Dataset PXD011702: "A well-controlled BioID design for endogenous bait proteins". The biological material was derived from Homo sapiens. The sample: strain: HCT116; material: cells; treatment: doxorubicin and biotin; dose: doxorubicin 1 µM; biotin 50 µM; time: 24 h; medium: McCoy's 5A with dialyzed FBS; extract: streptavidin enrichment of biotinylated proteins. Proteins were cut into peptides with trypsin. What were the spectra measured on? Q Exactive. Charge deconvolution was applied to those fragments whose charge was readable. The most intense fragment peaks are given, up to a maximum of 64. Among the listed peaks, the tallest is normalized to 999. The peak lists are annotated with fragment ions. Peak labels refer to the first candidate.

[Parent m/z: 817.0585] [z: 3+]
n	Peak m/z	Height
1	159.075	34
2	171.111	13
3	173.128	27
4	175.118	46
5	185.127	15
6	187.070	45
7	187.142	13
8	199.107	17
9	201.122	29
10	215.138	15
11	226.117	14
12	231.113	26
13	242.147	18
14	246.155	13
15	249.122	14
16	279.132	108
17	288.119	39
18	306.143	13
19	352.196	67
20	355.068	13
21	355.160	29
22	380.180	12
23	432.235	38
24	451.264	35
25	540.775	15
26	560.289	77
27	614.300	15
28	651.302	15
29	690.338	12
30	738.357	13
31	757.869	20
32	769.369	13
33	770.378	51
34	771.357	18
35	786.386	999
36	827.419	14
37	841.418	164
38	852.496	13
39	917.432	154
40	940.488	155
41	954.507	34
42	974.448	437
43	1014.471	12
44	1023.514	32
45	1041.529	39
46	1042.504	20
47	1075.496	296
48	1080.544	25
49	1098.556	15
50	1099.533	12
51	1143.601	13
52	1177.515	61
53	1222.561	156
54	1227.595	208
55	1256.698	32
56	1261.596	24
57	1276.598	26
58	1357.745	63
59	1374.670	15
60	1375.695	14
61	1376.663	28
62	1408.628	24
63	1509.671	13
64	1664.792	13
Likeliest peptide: not identified
Precursor neutral mass: 2448.154 Da